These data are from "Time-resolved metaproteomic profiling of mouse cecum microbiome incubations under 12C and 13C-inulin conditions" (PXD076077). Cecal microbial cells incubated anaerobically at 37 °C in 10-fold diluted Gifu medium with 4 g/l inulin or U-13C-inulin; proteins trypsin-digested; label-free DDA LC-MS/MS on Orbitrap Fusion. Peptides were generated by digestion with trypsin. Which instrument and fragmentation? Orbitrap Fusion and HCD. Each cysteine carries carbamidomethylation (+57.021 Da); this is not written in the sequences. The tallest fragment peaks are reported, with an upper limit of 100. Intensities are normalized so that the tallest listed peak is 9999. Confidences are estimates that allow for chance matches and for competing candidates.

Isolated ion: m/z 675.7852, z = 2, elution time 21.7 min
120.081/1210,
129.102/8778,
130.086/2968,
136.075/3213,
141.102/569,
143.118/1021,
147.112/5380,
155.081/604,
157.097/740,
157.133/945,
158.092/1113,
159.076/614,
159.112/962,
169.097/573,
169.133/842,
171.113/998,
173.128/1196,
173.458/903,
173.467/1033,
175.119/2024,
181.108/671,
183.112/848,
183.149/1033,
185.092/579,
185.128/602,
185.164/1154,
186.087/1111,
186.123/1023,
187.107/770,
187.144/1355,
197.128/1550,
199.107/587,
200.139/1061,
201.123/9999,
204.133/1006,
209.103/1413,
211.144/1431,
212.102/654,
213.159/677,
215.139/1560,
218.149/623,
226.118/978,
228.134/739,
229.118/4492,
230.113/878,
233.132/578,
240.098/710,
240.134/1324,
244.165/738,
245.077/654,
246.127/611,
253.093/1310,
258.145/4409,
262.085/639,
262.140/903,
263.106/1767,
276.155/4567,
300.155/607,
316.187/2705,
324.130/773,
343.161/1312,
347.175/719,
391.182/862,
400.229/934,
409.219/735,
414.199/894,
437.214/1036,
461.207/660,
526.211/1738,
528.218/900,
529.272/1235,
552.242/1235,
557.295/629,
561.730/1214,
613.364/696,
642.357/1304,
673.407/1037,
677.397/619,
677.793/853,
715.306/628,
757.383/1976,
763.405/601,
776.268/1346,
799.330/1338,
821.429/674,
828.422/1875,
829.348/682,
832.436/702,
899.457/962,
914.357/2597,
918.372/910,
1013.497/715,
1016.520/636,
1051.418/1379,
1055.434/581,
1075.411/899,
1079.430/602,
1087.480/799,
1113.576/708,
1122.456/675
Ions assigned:
mz,ion
147.112,y1 +K
276.155,y2 +E
391.182,y3 +D
799.330,y6 +YNM
914.357,y7 +D
1051.418,y8 +H
526.211,y8++
1122.456,y9 +A
561.730,y9++
229.118,b2 +DL
300.155,b3 +A
437.214,b4 +H
552.242,b5 +D
715.306,b6 +Y
829.348,b7 +N
1075.411,b9 +MD
129.102,y1-H2O
130.086,y1-NH3
258.145,y2-H2O
201.123,a2
409.219,a4
324.130,internal-AHD
136.075,Imm-Y
Suggested sequence: DLAHDYNMDEK (confidence 0.99)
Mods: none
Intensity explained: 45%
Bond coverage: 9 of 10
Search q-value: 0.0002
Precursor neutral mass: 1349.556 Da
Order taken from the database: D1-L2